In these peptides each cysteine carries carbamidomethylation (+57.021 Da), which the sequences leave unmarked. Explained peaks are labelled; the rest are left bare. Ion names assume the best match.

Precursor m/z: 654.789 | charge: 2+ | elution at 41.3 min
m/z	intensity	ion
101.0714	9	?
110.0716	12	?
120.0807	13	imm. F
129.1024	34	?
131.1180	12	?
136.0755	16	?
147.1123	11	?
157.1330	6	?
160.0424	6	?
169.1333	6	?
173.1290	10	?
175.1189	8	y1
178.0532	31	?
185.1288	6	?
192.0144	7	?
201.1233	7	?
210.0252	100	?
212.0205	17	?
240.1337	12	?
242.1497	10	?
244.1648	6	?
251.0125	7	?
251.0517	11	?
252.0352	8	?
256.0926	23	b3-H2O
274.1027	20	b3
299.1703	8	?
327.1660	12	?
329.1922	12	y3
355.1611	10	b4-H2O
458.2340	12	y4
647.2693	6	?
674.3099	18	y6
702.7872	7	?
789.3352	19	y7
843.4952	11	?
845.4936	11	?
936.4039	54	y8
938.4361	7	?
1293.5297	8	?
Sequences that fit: {"GDTVFDTDEGPR": 0.99}
Modified residues: none
Formula: C54H81N15O23
Calculated monoisotopic mass: 1307.5630 Da
Intensity explained: 32%
Backbone bonds with an ion: 7 of 11
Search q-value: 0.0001
Observed mass: 1307.563 Da
Residues the ladder does not order: G1-T3, T7-D8, G10-P11

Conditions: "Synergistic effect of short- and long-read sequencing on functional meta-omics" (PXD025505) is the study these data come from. Conditions of this sample: organism: human gut metagenome; material: feces; clinical group: healthy; extract: protein fraction from sequential DNA/RNA/protein extraction, in-gel tryptic digest. Protease: trypsin. Acquisition was done on Q Exactive HF.